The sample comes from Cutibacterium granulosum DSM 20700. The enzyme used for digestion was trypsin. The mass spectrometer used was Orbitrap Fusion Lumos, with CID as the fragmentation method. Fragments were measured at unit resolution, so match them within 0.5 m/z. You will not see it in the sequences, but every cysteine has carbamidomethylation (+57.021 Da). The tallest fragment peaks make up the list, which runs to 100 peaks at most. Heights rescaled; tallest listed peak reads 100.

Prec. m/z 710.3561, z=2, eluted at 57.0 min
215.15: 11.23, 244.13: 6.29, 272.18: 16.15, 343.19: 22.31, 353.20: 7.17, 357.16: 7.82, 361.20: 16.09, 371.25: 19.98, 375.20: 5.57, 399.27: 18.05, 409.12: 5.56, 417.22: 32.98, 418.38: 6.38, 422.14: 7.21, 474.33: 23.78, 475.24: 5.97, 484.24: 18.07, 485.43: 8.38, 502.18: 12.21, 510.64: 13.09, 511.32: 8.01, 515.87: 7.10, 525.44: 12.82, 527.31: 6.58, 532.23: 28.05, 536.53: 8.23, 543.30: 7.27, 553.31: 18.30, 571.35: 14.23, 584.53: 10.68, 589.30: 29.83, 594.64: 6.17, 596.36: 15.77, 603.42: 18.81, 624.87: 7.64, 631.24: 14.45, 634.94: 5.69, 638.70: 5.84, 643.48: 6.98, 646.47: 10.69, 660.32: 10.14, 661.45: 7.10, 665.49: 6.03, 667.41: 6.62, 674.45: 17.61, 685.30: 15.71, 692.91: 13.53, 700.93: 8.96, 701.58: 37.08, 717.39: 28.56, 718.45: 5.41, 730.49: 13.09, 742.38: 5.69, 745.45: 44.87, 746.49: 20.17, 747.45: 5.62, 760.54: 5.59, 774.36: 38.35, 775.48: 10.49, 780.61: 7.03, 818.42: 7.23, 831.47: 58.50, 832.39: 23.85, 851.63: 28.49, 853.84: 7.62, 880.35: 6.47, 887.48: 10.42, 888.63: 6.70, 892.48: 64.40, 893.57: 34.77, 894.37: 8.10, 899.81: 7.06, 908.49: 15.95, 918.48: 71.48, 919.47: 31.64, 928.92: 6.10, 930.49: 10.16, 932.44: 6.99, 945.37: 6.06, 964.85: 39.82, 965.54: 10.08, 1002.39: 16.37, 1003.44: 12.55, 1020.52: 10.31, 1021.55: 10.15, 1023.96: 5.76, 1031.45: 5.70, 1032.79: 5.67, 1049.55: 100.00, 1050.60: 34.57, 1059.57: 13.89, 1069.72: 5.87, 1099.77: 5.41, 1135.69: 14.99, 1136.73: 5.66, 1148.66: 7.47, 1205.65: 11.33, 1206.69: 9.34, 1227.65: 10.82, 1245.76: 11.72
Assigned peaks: 361.20 is y2, 474.33 is y3, 660.32 is y5, 717.39 is y6, 774.36 is y7, 831.47 is y8, 918.48 is y9, 1049.55 is y10, 525.44 is y10^2, 1148.66 is y11, 1205.65 is y12, 603.42 is y12^2, 215.15 is b2, 272.18 is b3, 371.25 is b4, 502.18 is b5, 646.47 is b7, 760.54 is b9, 1059.57 is b12, 1245.76 is b13, 353.20 is b4-H2O, 484.24 is b5-H2O, 685.30 is b8-H2O, 742.38 is b9-H2O, 1227.65 is b13-H2O, 244.13 is a3, 343.19 is y2-H2O or a4, 571.35 is b6-H2O or y4-H2O, 589.30 is y4 or b6, 701.58 is p-H2O^2, 475.24 is y3+i, 718.45 is y6+i, 775.48 is y7+i, 832.39 is y8+i, 919.47 is y9+i, 1050.60 is y10+i, 1206.69 is y12+i
Peptide: TLGVMSGGGADLWR, very strong
Modifications: none; Elemental formula: C61H98N18O19S; Monoisotopic mass: 1418.6976 Da; Precursor mass error: +0.0 ppm; Explained intensity: 50%; Backbone bonds with an ion: 11 of 13; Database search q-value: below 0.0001; Order not fixed by the main ion series: T1-L2, A10-D11